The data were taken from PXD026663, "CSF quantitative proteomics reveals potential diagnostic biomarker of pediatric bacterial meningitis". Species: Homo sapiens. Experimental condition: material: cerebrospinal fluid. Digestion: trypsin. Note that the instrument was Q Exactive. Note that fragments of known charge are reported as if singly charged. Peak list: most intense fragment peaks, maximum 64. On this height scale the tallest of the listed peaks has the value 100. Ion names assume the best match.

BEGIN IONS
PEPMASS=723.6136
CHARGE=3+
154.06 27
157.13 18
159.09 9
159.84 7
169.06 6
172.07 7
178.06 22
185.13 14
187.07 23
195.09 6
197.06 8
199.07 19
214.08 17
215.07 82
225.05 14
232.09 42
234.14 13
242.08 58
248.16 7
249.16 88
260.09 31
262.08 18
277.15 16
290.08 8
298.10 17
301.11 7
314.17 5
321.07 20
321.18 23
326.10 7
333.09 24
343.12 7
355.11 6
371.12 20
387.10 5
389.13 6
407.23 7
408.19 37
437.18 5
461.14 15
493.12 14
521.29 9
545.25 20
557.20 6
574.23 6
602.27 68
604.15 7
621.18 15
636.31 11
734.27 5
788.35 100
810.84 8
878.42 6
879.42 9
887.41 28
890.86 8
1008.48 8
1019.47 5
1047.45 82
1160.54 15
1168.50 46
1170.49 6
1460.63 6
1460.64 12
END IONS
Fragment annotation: y2 248.16, y3 408.19, y4 545.25, y5 602.27, y6 788.35, y7 887.41, y8 1047.45, y9 1160.54, y12 1460.64, y13²⁺ 810.84, y14²⁺ 890.86, b2 260.09, b3 389.13, b2-H2O 242.08, b3-H2O 371.12, a2 232.09, GH internal 195.09, C[+57.0215]T internal 262.08, EC[+57.0215] internal 290.08, HC[+57.0215] internal 298.10, GDQ internal 301.11, C[+57.0215]C[+57.0215] internal 321.07, C[+57.0215]GD internal 333.09, C[+57.0215]GDQ internal 461.14, C[+57.0215]C[+57.0215]GD internal 493.12, imm W 159.09
Peptide matches:
- [+57.0215]-DSEC[+57.0215]C[+57.0215]GDQLC[+57.0215]VWGHC[+57.0215]TK (confidence 65%)
- D[+57.0215]SEC[+57.0215]C[+57.0215]GDQLC[+57.0215]VWGHC[+57.0215]TK (confidence 5%)
Precursor neutral mass: 2167.819 Da